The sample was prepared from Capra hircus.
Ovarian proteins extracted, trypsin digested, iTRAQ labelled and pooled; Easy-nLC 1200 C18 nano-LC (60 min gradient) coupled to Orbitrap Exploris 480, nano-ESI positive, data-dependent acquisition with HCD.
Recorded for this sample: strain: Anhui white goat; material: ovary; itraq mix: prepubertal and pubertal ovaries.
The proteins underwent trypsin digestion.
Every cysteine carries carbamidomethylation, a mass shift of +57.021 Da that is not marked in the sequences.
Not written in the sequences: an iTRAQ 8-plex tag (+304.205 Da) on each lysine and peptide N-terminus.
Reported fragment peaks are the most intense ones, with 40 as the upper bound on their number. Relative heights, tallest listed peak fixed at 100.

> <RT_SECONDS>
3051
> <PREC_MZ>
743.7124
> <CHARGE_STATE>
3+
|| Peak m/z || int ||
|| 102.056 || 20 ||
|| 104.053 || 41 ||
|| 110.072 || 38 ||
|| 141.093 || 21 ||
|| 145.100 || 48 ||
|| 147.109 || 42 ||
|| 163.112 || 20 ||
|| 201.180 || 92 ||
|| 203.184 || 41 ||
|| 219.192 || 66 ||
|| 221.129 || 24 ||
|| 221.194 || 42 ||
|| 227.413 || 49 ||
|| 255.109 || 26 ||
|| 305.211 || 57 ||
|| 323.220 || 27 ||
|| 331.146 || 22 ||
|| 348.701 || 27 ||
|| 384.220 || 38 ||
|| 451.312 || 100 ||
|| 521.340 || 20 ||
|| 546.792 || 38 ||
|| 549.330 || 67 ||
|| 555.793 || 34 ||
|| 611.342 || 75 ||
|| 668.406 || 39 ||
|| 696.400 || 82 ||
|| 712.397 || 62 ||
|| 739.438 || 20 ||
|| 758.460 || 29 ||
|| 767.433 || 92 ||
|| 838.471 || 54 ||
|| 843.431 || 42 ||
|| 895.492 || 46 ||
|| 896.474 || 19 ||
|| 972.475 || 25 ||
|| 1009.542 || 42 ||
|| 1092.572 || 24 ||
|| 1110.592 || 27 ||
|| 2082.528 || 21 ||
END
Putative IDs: {"PFFAAGNTFEMTCK": "very strong"}
Elemental formula: C87[13C]14H153N23[15N]2O27S2 | Monoisotopic mass: 2228.1220 Da | Mass error: -3.0 ppm | Matched intensity: 55% | Bond coverage: 12 of 13 | Measured neutral mass: 2228.115 Da
Labelled peaks: 102.056 = imm(E), 104.053 = imm(M), 305.211 = cleaved tag, 451.312 = y1, 521.340 = a2, 549.330 = b2, 611.342 = y2, 668.406 = a3, 696.400 = b3, 712.397 = y3, 739.438 = a4, 767.433 = b4, 838.471 = b5, 843.431 = y4, 895.492 = b6, 972.475 = y5, 1009.542 = b7, 1092.572 = b8-H2O, 1110.592 = b8